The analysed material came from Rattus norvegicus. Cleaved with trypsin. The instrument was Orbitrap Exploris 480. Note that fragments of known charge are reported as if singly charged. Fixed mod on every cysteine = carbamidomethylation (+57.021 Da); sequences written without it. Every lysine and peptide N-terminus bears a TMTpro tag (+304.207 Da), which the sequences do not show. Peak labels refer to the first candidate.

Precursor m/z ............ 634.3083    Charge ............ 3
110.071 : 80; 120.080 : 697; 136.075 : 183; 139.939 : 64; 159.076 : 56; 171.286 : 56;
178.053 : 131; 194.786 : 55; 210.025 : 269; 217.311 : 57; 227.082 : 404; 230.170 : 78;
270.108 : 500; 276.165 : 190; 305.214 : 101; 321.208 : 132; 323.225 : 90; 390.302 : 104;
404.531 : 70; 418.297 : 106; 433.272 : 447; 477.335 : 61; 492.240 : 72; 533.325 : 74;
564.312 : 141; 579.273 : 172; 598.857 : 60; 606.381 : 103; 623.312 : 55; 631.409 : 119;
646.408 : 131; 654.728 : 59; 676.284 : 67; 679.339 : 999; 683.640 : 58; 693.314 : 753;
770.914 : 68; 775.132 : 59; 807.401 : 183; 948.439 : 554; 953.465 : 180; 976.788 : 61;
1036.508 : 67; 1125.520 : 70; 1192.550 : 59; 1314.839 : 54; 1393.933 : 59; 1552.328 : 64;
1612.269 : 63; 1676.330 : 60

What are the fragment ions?
ion	m/z
y2	276.17
y4	492.24
y5	579.27
y6	693.31
y8	953.47
y10	1125.52
b1	433.27
b2	564.31
b3	679.34
b6	948.44
y6-NH3	676.28
internal DPG	270.11
imm F	120.08
tag ion	305.21

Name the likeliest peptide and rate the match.
  QMDPGDFINSSETR | near certain, 99%

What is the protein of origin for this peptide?
CLIP-associating protein 2 (Clasp2, Q99JD4), residues 798 to 811.

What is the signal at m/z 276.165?
mz=276.165; ion=y2; description=the last 2 residues (TR), charge 1+

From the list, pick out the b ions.
b1, b2, b3 and b6.

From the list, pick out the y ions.
y2, y4, y5, y6, y8 and y10.